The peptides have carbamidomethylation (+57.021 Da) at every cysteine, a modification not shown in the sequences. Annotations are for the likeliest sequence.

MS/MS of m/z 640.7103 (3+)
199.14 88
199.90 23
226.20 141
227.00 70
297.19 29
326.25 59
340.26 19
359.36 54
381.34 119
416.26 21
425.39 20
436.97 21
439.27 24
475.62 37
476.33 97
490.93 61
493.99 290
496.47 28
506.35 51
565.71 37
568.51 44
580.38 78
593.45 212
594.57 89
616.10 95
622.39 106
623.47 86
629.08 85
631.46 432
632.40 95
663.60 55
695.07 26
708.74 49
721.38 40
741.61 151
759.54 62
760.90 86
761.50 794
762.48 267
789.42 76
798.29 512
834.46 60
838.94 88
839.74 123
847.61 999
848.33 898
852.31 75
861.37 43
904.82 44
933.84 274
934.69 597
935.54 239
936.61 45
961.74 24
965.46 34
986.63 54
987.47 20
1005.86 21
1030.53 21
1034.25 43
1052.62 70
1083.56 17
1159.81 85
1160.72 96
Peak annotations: y3 (359.36) | y4 (496.47) | y5 (593.45) | y7 (761.50) | y7++ (381.34) | y9 (986.63) | y9++ (493.99) | y12++ (663.60) | y13++ (741.61) | y14++ (798.29) | y15++ (847.61) | b3 (326.25) | b4 (439.27) | b8 (934.69) | b10 (1159.81) | b10++ (580.38) | b11++ (629.08) | a2 (199.14) | y5 M+1 (594.57) | y7 M+1 (762.48) | b8 M+1 (935.54) | y9 M+1 (987.47)
Candidate: [Delta:H(2)C(2)]-SIVIRPLEPQPAPHLAR (moderate)
Precursor neutral mass: 1919.109 Da

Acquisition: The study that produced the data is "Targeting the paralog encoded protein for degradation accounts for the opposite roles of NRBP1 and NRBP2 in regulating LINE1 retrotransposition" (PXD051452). Derived from Homo sapiens. CHAPS lysis, anti-NRBP1/2 or IgG immunoprecipitation on Protein G Dynabeads, 4–12% Bis-Tris gel, in-gel trypsin digestion; nanoLC C18 on LTQ Orbitrap XL (TOP5) or Orbitrap Elite (TOP25), data-dependent acquisition. Sample details: strain: MCF-7; material: cells; extract: immunoprecipitate, in-gel trypsin digest. Enzyme: trypsin. Fragment tolerance: 0.5 m/z.